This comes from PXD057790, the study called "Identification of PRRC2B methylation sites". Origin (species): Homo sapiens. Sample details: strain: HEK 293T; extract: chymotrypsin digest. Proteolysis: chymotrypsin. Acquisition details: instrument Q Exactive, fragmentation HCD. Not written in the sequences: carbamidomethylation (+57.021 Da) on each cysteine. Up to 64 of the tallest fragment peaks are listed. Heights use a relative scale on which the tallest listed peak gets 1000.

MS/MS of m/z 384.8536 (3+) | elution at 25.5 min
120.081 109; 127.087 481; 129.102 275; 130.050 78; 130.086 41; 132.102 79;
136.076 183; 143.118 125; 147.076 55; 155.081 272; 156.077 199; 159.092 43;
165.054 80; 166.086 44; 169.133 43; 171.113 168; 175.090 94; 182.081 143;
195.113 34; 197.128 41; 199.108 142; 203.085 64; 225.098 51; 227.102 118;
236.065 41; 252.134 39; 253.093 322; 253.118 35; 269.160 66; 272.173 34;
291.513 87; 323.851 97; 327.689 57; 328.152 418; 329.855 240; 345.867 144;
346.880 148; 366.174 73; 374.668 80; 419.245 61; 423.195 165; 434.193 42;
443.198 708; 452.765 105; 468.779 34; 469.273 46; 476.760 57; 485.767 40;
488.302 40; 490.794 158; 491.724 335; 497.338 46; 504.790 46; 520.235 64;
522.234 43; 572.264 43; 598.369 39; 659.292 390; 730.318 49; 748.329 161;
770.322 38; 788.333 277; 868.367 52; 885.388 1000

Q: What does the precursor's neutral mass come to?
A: 1151.539 Da, i.e. (m/z − 1.00728) × 3.

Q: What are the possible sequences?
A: LGPPESMREH
Chance of being right: 99%

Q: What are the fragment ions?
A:
143.12  a2
156.08  y1
171.11  b2
252.13  internal GPP
328.15  y8^3
434.19  y7-18^2
443.20  y7^2
491.72  y8^2
520.24  y9^2
572.26  y4
659.29  y5
730.32  internal PESMRE
770.32  y6-18
788.33  y6
868.37  y7-17
885.39  y7